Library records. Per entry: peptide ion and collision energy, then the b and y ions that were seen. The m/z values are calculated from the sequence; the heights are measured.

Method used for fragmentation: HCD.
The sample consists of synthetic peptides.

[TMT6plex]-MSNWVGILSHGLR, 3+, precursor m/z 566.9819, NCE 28
175.119	4	y1
241.645	5	y4++
285.161	7	y5++
341.703	14	y6++
345.224	10	y3
398.245	7	y7++
426.756	19	y8++
448.243	2	b2
476.290	8	y9++
482.283	15	y4
562.286	45	b3
569.315	50	y5
677.861	1	b10++
682.399	43	y6
706.371	2	b11++
748.365	69	b4
762.913	1	b12++
795.484	9	y7
847.433	12	b5
852.505	100	y8
904.455	37	b6
951.573	7	y9
1017.539	9	b7
1130.623	2	b8
1217.655	1	b9

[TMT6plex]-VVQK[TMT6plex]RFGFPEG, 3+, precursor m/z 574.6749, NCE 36
205.082	6	y2
302.135	100	y3
329.239	29	b1
428.307	15	b2
449.203	6	y4
457.315	10	b4++
535.366	5	b5++
583.830	3	y8++
608.900	2	b6++
637.411	8	b7++
647.859	5	y9++
710.945	8	b8++
809.394	4	y7
1393.779	2	y10

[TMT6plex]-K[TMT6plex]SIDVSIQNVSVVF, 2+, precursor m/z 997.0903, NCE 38
166.086	3	y1
265.155	7	y2
601.381	48	b7++
665.411	100	b8++
674.460	7	b2
722.432	87	b9++
771.966	17	b10++
787.544	5	b3
815.482	8	b11++
902.571	29	b4
1001.640	11	b5
1088.672	20	b6
1201.756	11	b7
1329.814	5	b8
1443.857	4	b9

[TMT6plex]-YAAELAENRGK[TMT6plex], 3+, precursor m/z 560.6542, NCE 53
295.203	4	y3++
352.224	18	y4++
376.276	29	y1
393.234	86	b1
433.297	69	y2
464.271	89	b2
508.806	3	y7++
535.308	87	b3
664.350	100	b4
703.441	5	y4
777.434	17	b5
832.484	1	y5
848.472	4	b6
903.521	2	y6
1016.605	2	y7
1216.685	1	y9

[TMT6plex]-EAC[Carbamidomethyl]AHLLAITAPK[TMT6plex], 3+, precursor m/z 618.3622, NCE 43
237.168	2	y2++
359.213	6	b1
376.276	23	y1
399.692	100	b5++
430.250	6	b2
456.234	25	b6++
473.328	72	y2
512.776	8	b7++
544.366	11	y3
548.295	3	b8++
590.281	28	b3
645.413	11	y4
661.318	57	b4
758.497	3	y5
798.377	8	b5
829.534	3	y6
911.461	1	b6

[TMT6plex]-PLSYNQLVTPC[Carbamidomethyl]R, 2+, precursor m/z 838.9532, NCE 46
175.119	83	y1
327.223	11	b1
335.150	6	y2
432.202	56	y3
440.307	73	b2
527.339	100	b3
533.250	16	y4
632.318	9	y5
690.402	45	b4
745.403	7	y6
804.445	48	b5
873.461	6	y7
932.504	44	b6
1045.588	4	b7
1237.599	5	y10

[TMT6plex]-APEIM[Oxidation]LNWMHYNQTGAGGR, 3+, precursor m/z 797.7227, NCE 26
175.119	23	y1
232.140	2	y2
289.162	9	y3
301.207	50	b1
360.199	5	y4
417.220	18	y5
518.268	23	y6
527.303	41	b3
530.750	39	y10++
596.270	2	y11++
640.387	70	b4
646.327	16	y7
734.868	5	b10++
760.370	73	y8
787.422	18	b5
816.399	2	b11++
900.506	7	b6
923.433	100	y9
1014.549	18	b7
1045.980	2	y18++
1060.492	77	y10
1191.532	18	y11
1200.628	5	b8
1331.669	9	b9
1377.612	7	y12
1491.655	5	y13

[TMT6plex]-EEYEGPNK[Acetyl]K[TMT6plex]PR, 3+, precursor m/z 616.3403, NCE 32
175.119	4	y1
272.172	14	y2
315.218	4	y3++
359.213	12	b1
400.271	4	y4++
488.255	16	b2
505.819	8	y6++
534.330	100	y7++
598.851	4	y8++
609.796	3	b8++
629.430	4	y3
651.319	11	b3
680.383	21	y9++
744.904	13	y10++
780.361	37	b4
788.425	29	b9++
799.535	2	y4
837.383	14	b5
1048.479	2	b7
1067.652	3	y7

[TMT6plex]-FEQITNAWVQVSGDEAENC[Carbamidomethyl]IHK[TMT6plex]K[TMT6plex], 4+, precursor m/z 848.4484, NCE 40
367.270	4	y2++
376.276	36	y1
377.239	7	b1
435.800	13	y3++
492.342	4	y4++
506.281	20	b2
572.357	6	y5++
629.379	18	y6++
634.340	59	b3
693.900	11	y7++
729.419	16	y8++
733.534	21	y2
747.424	44	b4
793.940	23	y9++
848.472	83	b5
851.453	6	y10++
870.593	23	y3
879.964	17	y11++
923.480	36	y12++
962.514	45	b6
973.014	19	y13++
983.677	5	y4
1033.552	100	b7
1037.044	7	y14++
1086.578	8	y15++
1143.707	5	y5
1219.631	12	b8
1257.750	6	y6
1318.699	7	b9
1386.793	3	y7
1457.830	2	y8
1689.880	3	b13

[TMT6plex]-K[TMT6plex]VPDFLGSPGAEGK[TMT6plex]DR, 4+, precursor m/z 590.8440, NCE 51
175.119	47	y1
290.146	4	y2
294.218	35	b1++
343.752	15	b2++
352.716	6	y4++
392.278	1	b3++
449.792	100	b4++
481.267	2	y7++
523.326	11	b5++
529.793	6	y8++
573.309	1	y9++
579.868	3	b6++
587.428	15	b1
601.820	2	y10++
608.379	5	b7++
651.895	1	b8++
658.362	1	y11++
686.497	3	b2
704.425	5	y4
833.468	1	y5
887.470	1	y15++
898.576	4	b4
961.526	3	y7
1058.579	5	y8
1145.611	1	y9
1202.633	3	y10

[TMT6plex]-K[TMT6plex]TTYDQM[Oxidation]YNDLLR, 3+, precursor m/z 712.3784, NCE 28
175.119	27	y1
395.265	18	b3++
401.287	36	y3
534.310	100	b5++
598.340	18	b6++
671.857	9	b7++
867.924	27	b10++
1068.514	9	y8

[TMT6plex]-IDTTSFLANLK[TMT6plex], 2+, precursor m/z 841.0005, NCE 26
343.254	45	b1
376.276	61	y1
458.281	100	b2
489.360	20	y2
559.329	20	b3
603.403	33	y3
660.377	24	b4
674.440	46	y4
747.409	18	b5
787.524	29	y5
894.477	27	b6
934.592	20	y6
1007.561	38	b7
1021.624	28	y7
1078.598	27	b8
1122.672	18	y8
1192.641	20	b9
1223.720	66	y9
1305.725	27	b10
1338.747	42	y10